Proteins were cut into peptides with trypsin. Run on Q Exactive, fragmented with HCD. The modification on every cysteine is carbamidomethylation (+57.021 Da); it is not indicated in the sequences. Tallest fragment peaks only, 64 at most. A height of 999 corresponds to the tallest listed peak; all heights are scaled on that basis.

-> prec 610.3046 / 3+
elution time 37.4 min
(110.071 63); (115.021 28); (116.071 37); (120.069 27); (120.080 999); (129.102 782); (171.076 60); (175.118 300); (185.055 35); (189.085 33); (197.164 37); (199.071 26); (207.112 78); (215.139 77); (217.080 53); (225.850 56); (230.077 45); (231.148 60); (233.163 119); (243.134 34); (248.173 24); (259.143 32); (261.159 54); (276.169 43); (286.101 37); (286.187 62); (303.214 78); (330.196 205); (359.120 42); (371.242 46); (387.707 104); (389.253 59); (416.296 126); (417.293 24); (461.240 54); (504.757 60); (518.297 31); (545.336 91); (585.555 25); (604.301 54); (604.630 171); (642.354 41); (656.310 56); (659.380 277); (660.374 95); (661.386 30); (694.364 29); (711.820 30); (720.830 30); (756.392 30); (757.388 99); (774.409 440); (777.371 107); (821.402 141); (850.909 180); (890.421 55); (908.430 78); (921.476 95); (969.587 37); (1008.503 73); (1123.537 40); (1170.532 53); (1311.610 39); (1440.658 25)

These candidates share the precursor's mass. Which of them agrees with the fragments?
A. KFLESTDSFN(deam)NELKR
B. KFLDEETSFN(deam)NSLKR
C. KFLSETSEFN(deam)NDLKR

Candidate A. Matched b and y fragment ions: 25 for A, 9 for B and 10 for C.

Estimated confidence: 99%
Peak assignments: 120.080 = immonium F; 774.409 = y6; 175.118 = y1; 659.380 = y5; 330.196 = y5^2; 850.909 = y14^2; 604.630 = precursor-NH3^3; 821.402 = b7; 416.296 = y3; 233.163 = int(FL-CO); 777.371 = y13^2; 387.707 = y6^2; 757.388 = y6-NH3; 921.476 = y7; 545.336 = y4; 908.430 = b8; 303.214 = y2; 215.139 = int(LE-CO); 1008.503 = y8; 286.187 = y2-NH3; 171.076 = int(ST-H2O); 504.757 = y8^2; 389.253 = b3; 656.310 = y11^2; 890.421 = b8-H2O; 604.301 = precursor-H2O^3; 261.159 = int(FL); 461.240 = y7^2; 1170.532 = b10; 217.080 = int(ES); 371.242 = b3-H2O; 230.077 = int(N(deam)N); 276.169 = b2; 359.120 = int(N(deam)NE); 642.354 = y5-NH3; 1123.537 = y9; 1311.610 = y11; 243.134 = int(LE); 189.085 = int(ST); 259.143 = b2-NH3; 518.297 = b4; 756.392 = y6-H2O; 711.820 = y12-H2O^2; 720.830 = y12^2; 199.071 = int(ES-H2O); 1440.658 = y12; 248.173 = a2